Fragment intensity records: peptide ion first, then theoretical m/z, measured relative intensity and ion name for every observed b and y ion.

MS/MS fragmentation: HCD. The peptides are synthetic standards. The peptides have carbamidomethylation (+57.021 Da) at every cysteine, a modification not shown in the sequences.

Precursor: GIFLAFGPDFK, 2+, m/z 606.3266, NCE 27
[147.113,50] [y1]  [171.113,250] [b2]  [294.181,190] [y2]  [318.181,920] [b3]  [409.208,10] [y3]
[431.265,170] [b4]  [447.740,20] [y8^2]  [502.302,170] [b5]  [506.261,200] [y4]  [521.274,110] [y9^2]
[563.282,580] [y5]  [649.371,40] [b6]  [706.392,20] [b7]  [710.351,760] [y6]  [781.388,1000] [y7]
[894.472,360] [y8]  [1041.540,250] [y9]

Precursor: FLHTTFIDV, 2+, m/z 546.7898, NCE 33
[118.086,580] [y1]  [233.113,1000] [y2]  [261.160,40] [b2]  [346.197,20] [y3]  [374.195,10] [b6^2]
[398.219,440] [b3]  [488.250,30] [b8^2]  [499.266,180] [b4]  [600.314,320] [b5]  [747.382,520] [b6]
[860.466,110] [b7]  [975.493,160] [b8]

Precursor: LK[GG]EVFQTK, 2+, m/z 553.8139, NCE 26
[147.113,110] [y1]  [248.160,170] [y2]  [356.229,210] [b2]  [376.219,80] [y3]  [430.237,40] [b6^2]
[485.272,110] [b3]  [497.272,420] [y7^2]  [523.287,220] [y4]  [584.340,90] [b4]  [622.356,190] [y5]
[731.409,70] [b5]  [751.398,1000] [y6]  [859.467,80] [b6]  [960.515,60] [b7]  [993.536,150] [y7]

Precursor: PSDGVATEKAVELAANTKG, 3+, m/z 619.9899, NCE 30
[185.092,500] [b2]  [204.134,420] [y2]  [300.119,420] [b3]  [305.182,240] [y3]  [357.140,330] [b4]
[419.225,230] [y4]  [456.209,520] [b5]  [478.738,500] [b10^2]  [490.262,400] [y5]  [527.246,290] [b6]
[528.272,150] [b11^2]  [551.317,170] [y11^2]  [561.299,670] [y6]  [592.793,190] [b12^2]  [615.838,90] [y12^2]
[628.294,240] [b7]  [649.335,140] [b13^2]  [666.362,160] [y13^2]  [674.383,460] [y7]  [684.854,140] [b14^2]
[701.880,530] [y14^2]  [720.372,100] [b15^2]  [751.415,110] [y15^2]  [757.336,210] [b8]  [777.394,100] [b16^2]
[779.925,410] [y16^2]  [803.426,640] [y8]  [827.918,70] [b17^2]  [837.439,620] [y17^2]  [880.955,1000] [y18^2]
[885.431,160] [b9]  [902.494,400] [y9]  [956.468,120] [b10]  [973.531,370] [y10]  [1055.537,90] [b11]
[1101.626,110] [y11]  [1331.717,70] [y13]  [1402.754,50] [y14]

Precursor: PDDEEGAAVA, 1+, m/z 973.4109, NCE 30
[213.087,260] [b2]  [328.114,1000] [b3]  [457.157,890] [b4]  [586.199,660] [b5]  [643.221,210] [b6]
[714.258,640] [b7]  [785.295,960] [b8]  [884.363,260] [b9]

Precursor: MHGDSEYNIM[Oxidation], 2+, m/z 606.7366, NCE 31
[166.053,1000] [y1]  [269.107,200] [b2]  [279.137,350] [y2]  [326.128,30] [b3]  [393.180,50] [y3]
[410.650,20] [b7^2]  [441.155,40] [b4]  [467.672,30] [b8^2]  [524.214,20] [b9^2]  [528.187,40] [b5]
[657.230,250] [b6]  [820.293,200] [b7]  [934.336,570] [b8]  [1047.420,200] [b9]

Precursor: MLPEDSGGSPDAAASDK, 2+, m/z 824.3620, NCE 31
[147.113,30] [y1]  [245.132,50] [b2]  [262.140,30] [y2]  [349.172,80] [y3]  [420.209,80] [y4]
[491.246,60] [y5]  [562.283,80] [y6]  [677.310,20] [y7]  [702.300,1000] [y15^2]  [758.842,30] [y16^2]
[774.363,240] [y8]  [861.395,60] [y9]  [918.416,90] [y10]  [975.438,170] [y11]  [1062.470,180] [y12]
[1177.497,260] [y13]  [1306.539,90] [y14]  [1403.592,140] [y15]

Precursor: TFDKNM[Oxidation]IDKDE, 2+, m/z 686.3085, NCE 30
[249.123,340] [b2]  [263.087,230] [y2]  [364.150,300] [b3]  [391.182,620] [y3]  [504.737,340] [y8^2]
[506.209,430] [y4]  [555.268,190] [b9^2]  [562.250,780] [y9^2]  [606.288,280] [b5]  [612.782,1000] [b10^2]
[619.293,400] [y5]  [753.324,230] [b6]  [866.408,210] [b7]  [880.372,440] [y7]  [981.435,220] [b8]
[1008.467,270] [y8]  [1123.494,540] [y9]

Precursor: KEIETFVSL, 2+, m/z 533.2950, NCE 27
[132.102,470] [y1]  [219.134,1000] [y2]  [318.202,30] [y3]  [371.229,50] [b3]  [374.697,20] [b6^2]
[424.232,30] [b7^2]  [467.748,120] [b8^2]  [500.271,50] [b4]  [566.318,10] [y5]  [601.319,120] [b5]
[748.388,520] [b6]  [847.456,860] [b7]  [934.488,320] [b8]

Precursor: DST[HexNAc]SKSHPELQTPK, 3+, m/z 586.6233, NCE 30
[147.113,40] [y1]  [203.066,40] [b2]  [244.166,240] [y2]  [345.213,70] [y3]  [406.729,120] [y7^2]
[473.272,20] [y4]  [582.822,50] [y10^2]  [626.338,120] [y11^2]  [778.402,1000] [y12^2]  [812.451,330] [y7]
[949.510,50] [y8]  [1036.542,100] [y9]  [1251.669,10] [y11]

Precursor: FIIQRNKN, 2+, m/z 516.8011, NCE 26
[133.061,90] [y1]  [261.160,520] [b2]  [374.244,40] [b3]  [386.725,370] [y6^2]  [443.267,150] [y7^2]
[450.774,100] [b7^2]  [531.300,90] [y4]  [658.404,40] [b5]  [659.358,300] [y5]  [772.446,1000] [b6]

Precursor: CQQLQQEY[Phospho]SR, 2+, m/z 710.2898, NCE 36
[175.119,340] [y1]  [262.151,140] [y2]  [289.096,1000] [b2]  [417.155,620] [b3]  [505.181,390] [y3]
[530.239,150] [b4]  [634.223,450] [y4]  [762.282,130] [y5]  [1003.424,830] [y7]

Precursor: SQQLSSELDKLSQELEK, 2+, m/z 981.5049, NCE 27
[147.113,174] [y1]  [216.098,536] [b2]  [276.155,319] [y2]  [344.156,1000] [b3]  [389.239,406] [y3]
[457.241,536] [b4]  [518.282,188] [y4]  [544.273,217] [b5]  [631.305,72] [b6]  [646.341,174] [y5]
[733.373,609] [y6]  [753.388,203] [y13^2]  [760.347,101] [b7]  [787.389,319] [b14^2]  [809.930,333] [y14^2]
[843.931,58] [b15^2]  [846.457,304] [y7]  [873.431,87] [b8]  [873.960,826] [y15^2]  [908.452,246] [b16^2]
[937.989,101] [y16^2]  [974.552,652] [y8]  [988.458,246] [b9]  [1089.579,362] [y9]  [1116.553,116] [b10]
[1202.663,348] [y10]  [1229.637,304] [b11]  [1316.669,159] [b12]  [1331.705,261] [y11]  [1418.737,609] [y12]
[1444.728,116] [b13]  [1505.769,971] [y13]  [1573.770,217] [b14]  [1618.853,377] [y14]  [1686.854,174] [b15]
[1746.912,101] [y15]  [1815.897,116] [b16]